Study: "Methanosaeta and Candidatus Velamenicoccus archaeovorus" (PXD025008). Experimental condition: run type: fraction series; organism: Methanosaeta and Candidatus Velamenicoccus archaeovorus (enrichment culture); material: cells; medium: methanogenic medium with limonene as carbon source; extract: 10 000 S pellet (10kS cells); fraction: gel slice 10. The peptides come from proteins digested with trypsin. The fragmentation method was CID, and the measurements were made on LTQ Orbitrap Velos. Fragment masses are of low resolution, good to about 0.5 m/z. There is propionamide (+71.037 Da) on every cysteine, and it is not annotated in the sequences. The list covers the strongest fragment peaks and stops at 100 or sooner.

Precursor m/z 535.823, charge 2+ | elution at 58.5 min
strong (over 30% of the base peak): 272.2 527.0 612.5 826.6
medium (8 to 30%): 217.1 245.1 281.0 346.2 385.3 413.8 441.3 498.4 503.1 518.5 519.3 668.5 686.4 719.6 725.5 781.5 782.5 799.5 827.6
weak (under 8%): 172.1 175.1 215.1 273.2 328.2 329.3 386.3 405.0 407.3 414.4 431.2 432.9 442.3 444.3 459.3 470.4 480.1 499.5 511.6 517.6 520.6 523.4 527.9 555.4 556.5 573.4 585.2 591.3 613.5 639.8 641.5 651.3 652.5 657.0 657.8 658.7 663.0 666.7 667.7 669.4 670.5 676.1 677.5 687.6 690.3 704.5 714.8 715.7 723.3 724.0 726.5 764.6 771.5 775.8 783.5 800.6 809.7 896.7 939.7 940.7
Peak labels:
175.1  y1+ +R
272.2  y2+ +P
385.3  y3+ +L
498.4  y4+ +L
612.5  y5+ +N
725.5  y6+ +I
826.6  y7+ +T
413.8  y7++
939.7  y8+ +I
470.4  y8++
245.1  b2+ +MI
346.2  b3+ +T
459.3  b4+ +I
573.4  b5+ +N
686.4  b6+ +L
799.5  b7+ +L
328.2  b3-H2O+
441.3  b4-H2O+
555.4  b5-H2O+
668.5  b6-H2O+
781.5  b7-H2O+
217.1  a2+
527.0  p-H2O++
386.3  y3+ 13C
442.3  b4-H2O+ 13C
499.5  y4+ 13C
613.5  y5+ 13C
726.5  y6+ 13C
800.6  b7+ 13C
827.6  y7+ 13C
940.7  y8+ 13C
Plausible peptides:
* MITINLLPR	0.99
Chemical formula: C48H87N13O12S
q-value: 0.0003
Measured neutral mass: 1069.631 Da
Stretches of unproven order: none